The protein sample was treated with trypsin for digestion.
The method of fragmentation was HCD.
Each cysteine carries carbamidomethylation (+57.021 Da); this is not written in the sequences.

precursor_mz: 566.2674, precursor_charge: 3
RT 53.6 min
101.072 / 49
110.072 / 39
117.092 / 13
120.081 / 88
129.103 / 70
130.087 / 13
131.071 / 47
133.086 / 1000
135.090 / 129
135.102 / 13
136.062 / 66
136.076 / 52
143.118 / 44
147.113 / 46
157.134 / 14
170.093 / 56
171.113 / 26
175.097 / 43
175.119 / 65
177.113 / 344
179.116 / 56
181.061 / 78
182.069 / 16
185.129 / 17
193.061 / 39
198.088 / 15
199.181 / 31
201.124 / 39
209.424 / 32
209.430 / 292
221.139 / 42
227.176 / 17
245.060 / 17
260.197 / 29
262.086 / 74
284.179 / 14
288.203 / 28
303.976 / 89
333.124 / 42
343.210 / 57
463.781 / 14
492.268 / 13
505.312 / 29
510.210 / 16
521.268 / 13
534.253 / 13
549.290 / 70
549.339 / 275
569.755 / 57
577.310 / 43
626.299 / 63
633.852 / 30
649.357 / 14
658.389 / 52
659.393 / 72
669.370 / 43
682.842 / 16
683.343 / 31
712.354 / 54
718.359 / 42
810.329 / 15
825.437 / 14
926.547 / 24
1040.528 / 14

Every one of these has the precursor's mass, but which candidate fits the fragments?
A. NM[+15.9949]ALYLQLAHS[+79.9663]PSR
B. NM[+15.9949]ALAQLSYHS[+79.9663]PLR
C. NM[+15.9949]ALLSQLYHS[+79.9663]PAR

Candidate C: NM[+15.9949]ALLSQLYHS[+79.9663]PAR.

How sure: almost certain
Fragment matches:
  175.119 y1
  343.210 y3
  510.210 y4
  810.329 y6
  569.755 y9++
  626.299 y10++
  682.842 y11++
  718.359 y12++
  262.086 b2
  333.124 b3
  549.290 y5-H3PO4
  712.354 y6-H3PO4
  825.437 y7-H3PO4
  1040.528 y9-H3PO4
  577.310 y10-H3PO4++
  633.852 y11-H3PO4++
  669.370 y12-H3PO4++
  198.088 b2-CH4SO
  245.060 b2-NH3
  101.072 imm Q
  110.072 imm H
  136.076 imm Y